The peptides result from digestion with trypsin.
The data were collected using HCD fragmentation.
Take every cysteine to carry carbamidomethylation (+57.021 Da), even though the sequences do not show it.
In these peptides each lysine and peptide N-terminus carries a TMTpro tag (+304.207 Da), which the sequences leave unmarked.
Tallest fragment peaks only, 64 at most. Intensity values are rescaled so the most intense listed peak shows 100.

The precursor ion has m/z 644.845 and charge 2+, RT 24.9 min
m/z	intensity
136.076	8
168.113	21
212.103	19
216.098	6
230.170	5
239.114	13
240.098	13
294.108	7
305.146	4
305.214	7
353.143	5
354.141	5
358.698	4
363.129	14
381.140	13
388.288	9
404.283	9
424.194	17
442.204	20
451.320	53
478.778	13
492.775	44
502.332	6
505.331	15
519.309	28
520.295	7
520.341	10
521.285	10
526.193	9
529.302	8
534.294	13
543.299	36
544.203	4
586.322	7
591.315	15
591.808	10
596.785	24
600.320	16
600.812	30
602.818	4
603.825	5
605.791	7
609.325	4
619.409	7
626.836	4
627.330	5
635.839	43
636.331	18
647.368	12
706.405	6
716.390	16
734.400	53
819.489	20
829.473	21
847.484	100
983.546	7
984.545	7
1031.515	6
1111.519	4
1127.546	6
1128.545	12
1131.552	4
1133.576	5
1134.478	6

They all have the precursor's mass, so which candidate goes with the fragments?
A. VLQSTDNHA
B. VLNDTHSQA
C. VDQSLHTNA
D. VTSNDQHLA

Answer C: VDQSLHTNA.

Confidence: 99%
Peak labels: 216.10 -> int. QS, 239.11 -> int. HT, 305.15 -> y3, 305.21 -> cleaved tag, 404.28 -> b1, 424.19 -> y4-H2O, 442.20 -> y4, 492.78 -> b6(2+), 519.31 -> b2, 534.29 -> b7-H2O(2+), 543.30 -> b7(2+), 591.32 -> b8-H2O(2+), 591.81 -> b8-NH3(2+), 600.32 -> b8(2+), 635.84 -> prec-H2O(2+), 636.33 -> prec-NH3(2+), 647.37 -> b3, 706.41 -> a4, 716.39 -> b4-H2O, 734.40 -> b4, 819.49 -> a5, 829.47 -> b5-H2O, 847.48 -> b5, 984.55 -> b6